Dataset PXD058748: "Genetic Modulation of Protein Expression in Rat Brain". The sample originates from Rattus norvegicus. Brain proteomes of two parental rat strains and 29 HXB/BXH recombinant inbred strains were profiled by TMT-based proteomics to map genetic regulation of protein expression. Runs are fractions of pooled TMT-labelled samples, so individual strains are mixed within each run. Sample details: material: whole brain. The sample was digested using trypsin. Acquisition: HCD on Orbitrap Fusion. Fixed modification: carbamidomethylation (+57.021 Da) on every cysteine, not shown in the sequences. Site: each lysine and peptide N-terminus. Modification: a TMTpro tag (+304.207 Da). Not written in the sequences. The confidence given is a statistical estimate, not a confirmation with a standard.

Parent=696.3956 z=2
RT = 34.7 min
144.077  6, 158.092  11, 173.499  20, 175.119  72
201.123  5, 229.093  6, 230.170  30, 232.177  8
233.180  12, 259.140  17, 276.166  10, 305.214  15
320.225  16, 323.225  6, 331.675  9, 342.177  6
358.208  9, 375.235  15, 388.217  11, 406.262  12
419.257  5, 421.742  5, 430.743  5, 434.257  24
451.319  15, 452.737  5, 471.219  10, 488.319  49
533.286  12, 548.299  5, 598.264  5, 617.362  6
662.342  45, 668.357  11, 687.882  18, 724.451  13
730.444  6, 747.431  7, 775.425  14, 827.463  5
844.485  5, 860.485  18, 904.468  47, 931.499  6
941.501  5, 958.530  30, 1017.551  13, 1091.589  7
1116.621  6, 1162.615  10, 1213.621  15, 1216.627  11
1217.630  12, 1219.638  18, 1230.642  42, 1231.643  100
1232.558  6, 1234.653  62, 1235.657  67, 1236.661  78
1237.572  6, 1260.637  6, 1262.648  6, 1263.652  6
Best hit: ENNIEIVTR 99%
Mods: only the fixed ones
Elemental formula: C53[13C]7H103N15[15N]2O20
Precursor mass error: +1.8 ppm
Organism: Rattus norvegicus
Precursor neutral mass: 1390.777 Da
Marked peaks: y1 at 175.119, y4 at 488.319, b5 at 904.468, b3 at 662.342, y8 at 958.530, b1 at 434.257, precursor-NH3++ at 687.882, y2-NH3 at 259.140, cleaved tag at 305.214, y3 at 375.235, b4 at 775.425, b6 at 1017.551, a1 at 406.262, y1-NH3 at 158.092, y2 at 276.166, internal NNIE at 471.219, y3-NH3 at 358.208, a4 at 747.431, internal NNI at 342.177, y6 at 730.444, b7 at 1116.621, y5 at 617.362, y8-NH3 at 941.501, b2 at 548.299, y7-NH3 at 827.463, y7 at 844.485